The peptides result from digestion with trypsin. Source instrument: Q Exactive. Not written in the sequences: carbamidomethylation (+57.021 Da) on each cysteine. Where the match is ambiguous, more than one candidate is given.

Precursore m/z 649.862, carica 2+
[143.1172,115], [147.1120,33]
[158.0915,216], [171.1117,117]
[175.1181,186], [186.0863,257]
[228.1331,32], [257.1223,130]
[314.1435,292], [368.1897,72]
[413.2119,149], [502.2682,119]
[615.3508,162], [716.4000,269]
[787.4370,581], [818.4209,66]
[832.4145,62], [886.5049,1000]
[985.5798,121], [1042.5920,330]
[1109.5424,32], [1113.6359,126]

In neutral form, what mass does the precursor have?
Neutral mass: 1297.709 Da; formula: (m/z − 1.00728) × 2.

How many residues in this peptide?
Length: 13 residues.

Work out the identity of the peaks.
886.5049 = y8 | 787.4370 = y7 | 1042.5920 = y10 | 314.1435 = b4 | 716.4000 = y6 | 186.0863 = b2 | 158.0915 = a2 | 175.1181 = y1 | 615.3508 = y5 | 413.2119 = b5 | 257.1223 = b3 | 1113.6359 = y11 | 985.5798 = y9 | 502.2682 = y4 | 171.1117 = int(VA) | 143.1172 = int(VA-CO) | 228.1331 = int(AGV)

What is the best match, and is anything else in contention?
NAAGVVATIVNNR 99%

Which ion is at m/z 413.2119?
It is b5 at m/z 413.2119: the first 5 residues (NAAGV), charge 1+.

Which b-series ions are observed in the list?
b2, b3, b4 and b5.